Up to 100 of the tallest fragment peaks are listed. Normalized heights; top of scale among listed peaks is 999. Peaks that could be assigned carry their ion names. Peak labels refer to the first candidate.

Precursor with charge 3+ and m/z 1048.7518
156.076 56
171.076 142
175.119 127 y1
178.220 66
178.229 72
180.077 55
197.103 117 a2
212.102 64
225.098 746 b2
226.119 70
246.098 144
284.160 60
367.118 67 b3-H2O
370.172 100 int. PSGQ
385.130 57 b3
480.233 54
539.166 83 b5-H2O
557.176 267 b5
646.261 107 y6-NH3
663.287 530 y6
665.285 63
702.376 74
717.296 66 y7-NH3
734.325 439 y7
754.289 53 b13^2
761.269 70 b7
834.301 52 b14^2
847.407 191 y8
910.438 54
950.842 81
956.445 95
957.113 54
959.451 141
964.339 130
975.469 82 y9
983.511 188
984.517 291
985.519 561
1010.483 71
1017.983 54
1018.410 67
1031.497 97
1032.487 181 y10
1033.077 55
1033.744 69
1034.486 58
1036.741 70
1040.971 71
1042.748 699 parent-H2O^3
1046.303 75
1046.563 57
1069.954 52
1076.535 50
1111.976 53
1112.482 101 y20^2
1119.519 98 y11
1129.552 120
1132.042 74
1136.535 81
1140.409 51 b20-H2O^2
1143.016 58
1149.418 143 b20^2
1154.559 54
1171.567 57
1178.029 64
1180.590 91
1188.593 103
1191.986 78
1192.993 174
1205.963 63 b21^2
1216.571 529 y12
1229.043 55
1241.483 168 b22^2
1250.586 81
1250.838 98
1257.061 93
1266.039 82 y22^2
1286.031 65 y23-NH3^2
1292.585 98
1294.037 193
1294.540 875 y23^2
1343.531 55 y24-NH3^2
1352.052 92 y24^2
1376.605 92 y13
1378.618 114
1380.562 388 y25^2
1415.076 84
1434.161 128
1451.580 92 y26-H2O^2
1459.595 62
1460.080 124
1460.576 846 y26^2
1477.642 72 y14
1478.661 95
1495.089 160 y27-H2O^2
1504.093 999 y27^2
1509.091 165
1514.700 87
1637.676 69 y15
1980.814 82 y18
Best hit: HSC(cam)GDGFC(cam)SRPN(deam)MC(cam)TC(cam)PSGQIAPSC(cam)GSR (probable)
Calculated monoisotopic mass: 3143.2194 Da
Mass error: +4.5 ppm
Bond coverage: 20 of 27
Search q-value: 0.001
Precursor neutral mass: 3143.234 Da
Order not fixed by the main ion series: S9-R10, P11-M13, P23-S27

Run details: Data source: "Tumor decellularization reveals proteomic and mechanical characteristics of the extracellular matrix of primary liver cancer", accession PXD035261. The biological material was derived from Homo sapiens. For digestion, trypsin was used. For these measurements the instrument was Orbitrap Fusion Lumos and fragmentation was done by HCD.